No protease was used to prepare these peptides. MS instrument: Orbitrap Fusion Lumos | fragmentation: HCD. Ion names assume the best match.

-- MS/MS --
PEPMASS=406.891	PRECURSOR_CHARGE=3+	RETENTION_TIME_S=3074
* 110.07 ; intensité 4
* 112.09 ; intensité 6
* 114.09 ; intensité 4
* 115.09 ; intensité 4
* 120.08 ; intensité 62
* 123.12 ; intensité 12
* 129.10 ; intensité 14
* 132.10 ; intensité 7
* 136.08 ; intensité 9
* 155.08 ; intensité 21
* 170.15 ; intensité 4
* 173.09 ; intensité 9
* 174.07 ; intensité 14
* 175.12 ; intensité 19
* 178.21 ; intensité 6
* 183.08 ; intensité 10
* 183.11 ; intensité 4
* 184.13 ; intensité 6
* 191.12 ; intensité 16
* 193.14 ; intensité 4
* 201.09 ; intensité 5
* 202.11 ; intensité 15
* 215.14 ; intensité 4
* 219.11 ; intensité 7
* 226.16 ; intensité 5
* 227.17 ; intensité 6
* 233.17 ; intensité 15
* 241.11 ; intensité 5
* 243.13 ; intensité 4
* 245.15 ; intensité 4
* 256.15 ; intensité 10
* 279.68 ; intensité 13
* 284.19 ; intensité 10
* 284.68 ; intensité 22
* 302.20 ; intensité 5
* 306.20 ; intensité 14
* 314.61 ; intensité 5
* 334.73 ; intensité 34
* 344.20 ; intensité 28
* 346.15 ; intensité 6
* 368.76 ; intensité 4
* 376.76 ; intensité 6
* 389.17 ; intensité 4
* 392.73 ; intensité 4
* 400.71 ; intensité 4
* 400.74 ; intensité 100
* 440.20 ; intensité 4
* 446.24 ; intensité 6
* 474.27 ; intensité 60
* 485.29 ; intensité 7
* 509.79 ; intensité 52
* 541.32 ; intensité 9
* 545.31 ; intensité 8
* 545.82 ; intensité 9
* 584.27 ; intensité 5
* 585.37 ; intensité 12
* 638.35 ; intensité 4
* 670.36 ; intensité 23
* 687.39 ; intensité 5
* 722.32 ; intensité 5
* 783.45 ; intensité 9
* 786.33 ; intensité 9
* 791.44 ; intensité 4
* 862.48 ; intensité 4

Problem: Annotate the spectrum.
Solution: imm R-NH3 (112.09) | imm F (120.08) | a2+ (173.09) | y1+ (175.12) | b2-H2O+ (183.08) | internal-AF-CO (191.12) | b2+ (201.09) | internal-IE-CO (215.14) | internal-AF (219.11) | internal-IE (243.13) | y4++ (279.68) | y5++ (344.20) | y6++ (400.74) | y7++ (474.27) | y8++ (509.79) | y4-NH3+ (541.32) | y9++ (545.31) | y5-NH3+ (670.36) | y5+ (687.39) | y6-NH3+ (783.45)

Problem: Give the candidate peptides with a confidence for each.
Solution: EAAFIENLRR
Est. probability: 99%